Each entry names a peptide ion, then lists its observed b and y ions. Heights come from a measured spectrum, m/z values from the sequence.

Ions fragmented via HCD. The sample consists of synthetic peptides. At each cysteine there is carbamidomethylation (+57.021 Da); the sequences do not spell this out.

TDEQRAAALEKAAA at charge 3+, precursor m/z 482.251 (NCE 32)
161.0921	210 "y2"
217.0819	999 "b2"
232.1292	100 "y3"
301.6790	100 "y6²⁺"
315.6457	210 "b5²⁺"
346.1245	60 "b3"
351.1643	190 "b6²⁺"
360.2242	480 "y4"
386.6828	110 "b7²⁺"
422.2014	40 "b8²⁺"
486.2853	130 "y10²⁺"
489.2667	569 "y5"
550.3146	360 "y11²⁺"
602.3508	300 "y6"
614.8359	799 "y12²⁺"
630.2842	110 "b5"
642.8307	70 "b12²⁺"
672.3493	709 "y13²⁺"
673.3879	220 "y7"
678.3493	20 "b13²⁺"
701.3213	150 "b6"
772.3584	180 "b7"
843.3955	300 "b8"
956.4796	100 "b9"
1085.5222	80 "b10"

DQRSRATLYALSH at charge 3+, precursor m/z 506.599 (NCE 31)
156.0768	999 "y1"
243.1088	303 "y2"
244.1166	25 "b4²⁺"
295.6503	13 "y5²⁺"
322.1672	25 "b5²⁺"
356.1928	38 "y3"
427.2299	51 "y4"
464.7516	25 "b8²⁺"
546.2833	76 "b9²⁺"
559.8013	38 "y10²⁺"
581.8018	392 "b10²⁺"
590.2933	63 "y5"
637.8518	38 "y11²⁺"
638.3439	569 "b11²⁺"
681.8599	923 "b12²⁺"

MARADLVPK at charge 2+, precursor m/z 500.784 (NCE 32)
147.1128	310 "y1"
244.1656	999 "y2"
273.1287	10 "b5²⁺"
343.2340	10 "y3"
359.1860	10 "b3"
456.3181	20 "y4"
545.2501	280 "b5"
658.3341	549 "b6"
757.4025	999 "b7"
854.4553	70 "b8"

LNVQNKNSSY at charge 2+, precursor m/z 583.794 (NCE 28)
182.0812	430 "y1"
228.1343	999 "b2"
269.1132	330 "y2"
327.2027	220 "b3"
356.1452	40 "y3"
406.2247	10 "b7²⁺"
420.6960	30 "y7²⁺"
449.7407	60 "b8²⁺"
455.2613	60 "b4"
470.2302	90 "y8²⁺"
493.2567	30 "b9²⁺"
527.2516	40 "y9²⁺"
569.3042	40 "b5"
598.2831	120 "y5"
697.3992	40 "b6"
712.3260	400 "y6"
811.4421	80 "b7"
840.3846	390 "y7"
898.4741	140 "b8"
939.4531	470 "y8"
985.5061	110 "b9"
1053.4960	110 "y9"

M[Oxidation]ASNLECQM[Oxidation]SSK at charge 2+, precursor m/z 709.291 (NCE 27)
147.1128	70 "y1"
219.0798	999 "b2"
234.1448	120 "y2"
306.1118	210 "b3"
321.1768	240 "y3"
420.1548	180 "b4"
468.2122	170 "y4"
499.7177	40 "y8²⁺"
533.2388	420 "b5"
556.7392	30 "y9²⁺"
596.2708	160 "y5"
600.2552	110 "y10²⁺"
635.7737	20 "y11²⁺"
662.2814	110 "b6"
756.3015	649 "y6"
885.3441	879 "y7"
950.3706	20 "b8"
998.4282	340 "y8"
1097.4060	30 "b9"
1112.4711	420 "y9"
1184.4381	10 "b10"
1199.5031	599 "y10"
1270.5402	80 "y11"

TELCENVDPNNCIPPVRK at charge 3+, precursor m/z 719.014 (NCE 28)
147.1128	68 "y1"
231.0975	795 "b2"
298.6976	136 "y5²⁺"
303.2139	91 "y2"
344.1816	182 "b3"
499.3351	91 "y4"
504.2122	68 "b4"
596.3879	999 "y5"
597.8242	545 "y10²⁺"
633.2549	23 "b5"
655.3377	204 "y11²⁺"
704.8719	68 "y12²⁺"
709.4719	68 "y6"
747.2978	23 "b6"
761.8934	227 "y13²⁺"
826.4147	477 "y14²⁺"
846.3662	23 "b7"
869.5026	23 "y7"
906.4300	500 "y15²⁺"
961.3931	91 "b8"
962.9720	500 "y16²⁺"
1027.4933	23 "y17²⁺"
1194.6412	250 "y10"
1309.6681	68 "y11"

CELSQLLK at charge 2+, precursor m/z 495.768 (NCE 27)
147.1128	260 "y1"
260.1969	180 "y2"
290.0805	609 "b2"
351.2314	20 "y6²⁺"
373.2809	90 "y3"
403.1646	160 "b3"
490.1966	30 "b4"
501.3395	80 "y4"
588.3715	589 "y5"
618.2552	50 "b5"
701.4556	999 "y6"
731.3392	70 "b6"
830.4982	180 "y7"
844.4233	20 "b7"

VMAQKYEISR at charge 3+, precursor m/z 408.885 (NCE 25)
175.1190	30 "y1"
231.1162	90 "b2"
262.1510	40 "y2"
375.2350	80 "y3"
398.2216	160 "y6²⁺"
462.2509	70 "y7²⁺"
497.7694	999 "y8²⁺"
504.2776	120 "y4"
563.2897	799 "y9²⁺"
667.3409	350 "y5"
795.4359	250 "y6"
923.4945	20 "y7"

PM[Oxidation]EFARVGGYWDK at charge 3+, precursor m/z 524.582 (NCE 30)
147.1128	470 "y1"
245.0954	290 "b2"
262.1397	290 "y2"
374.1380	90 "b3"
374.6760	80 "b6²⁺"
424.2102	20 "b7²⁺"
448.2191	90 "y3"
452.7209	20 "b8²⁺"
481.2317	60 "b9²⁺"
490.7511	30 "y8²⁺"
521.2064	40 "b4"
526.2696	90 "y9²⁺"
562.7633	170 "b10²⁺"
592.2436	20 "b5"
599.8038	300 "y10²⁺"
611.2824	30 "y4"
655.8030	170 "b11²⁺"
664.3251	999 "y11²⁺"
668.3038	40 "y5"
713.3165	330 "b12²⁺"
725.3253	90 "y6"
737.8428	669 "y12²⁺"
748.3447	20 "b6"
824.3937	40 "y7"
847.4131	30 "b7"
961.4560	30 "b9"
980.4948	10 "y8"
1051.5320	20 "y9"
1124.5193	90 "b10"
1198.6003	20 "y10"

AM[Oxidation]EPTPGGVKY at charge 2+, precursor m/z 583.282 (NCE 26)
182.0812	40 "y1"
219.0798	480 "b2"
310.1761	130 "y2"
348.1224	440 "b3"
409.2445	10 "y3"
409.7240	30 "y8²⁺"
466.2660	20 "y4"
474.2453	20 "y9²⁺"
523.2875	20 "y5"
546.2228	70 "b5"
547.7630	110 "y10²⁺"
620.3402	380 "y6"
721.3879	50 "y7"
757.3185	20 "b8"
818.4407	999 "y8"
856.3869	110 "b9"
947.4833	639 "y9"

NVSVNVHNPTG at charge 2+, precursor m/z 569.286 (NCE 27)
177.0870	10 "y2"
214.1186	579 "b2"
274.1397	100 "y3"
301.1506	90 "b3"
388.1827	50 "y4"
400.2191	30 "b4"
432.7198	10 "b8²⁺"
512.2645	30 "y10²⁺"
514.2620	20 "b5"
525.2416	140 "y5"
531.7700	20 "b10²⁺"
613.3304	20 "b6"
624.3100	50 "y6"
738.3529	180 "y7"
750.3893	30 "b7"
837.4213	140 "y8"
864.4323	70 "b8"
924.4534	999 "y9"
1023.5218	10 "y10"

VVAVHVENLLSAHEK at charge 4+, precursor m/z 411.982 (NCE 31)
147.1128	140 "y1"
199.1441	160 "b2"
207.1108	20 "y3²⁺"
276.1554	70 "y2"
286.1454	70 "y5²⁺"
342.6874	30 "y6²⁺"
413.2143	340 "y3"
456.2509	90 "y8²⁺"
484.2514	160 "y4"
506.3085	80 "b5"
571.2834	999 "y5"
638.8359	80 "y11²⁺"
684.3675	320 "y6"
723.8886	20 "y13²⁺"
734.4196	30 "b7"
848.4625	110 "b8"
911.4945	70 "y8"
1040.5371	30 "y9"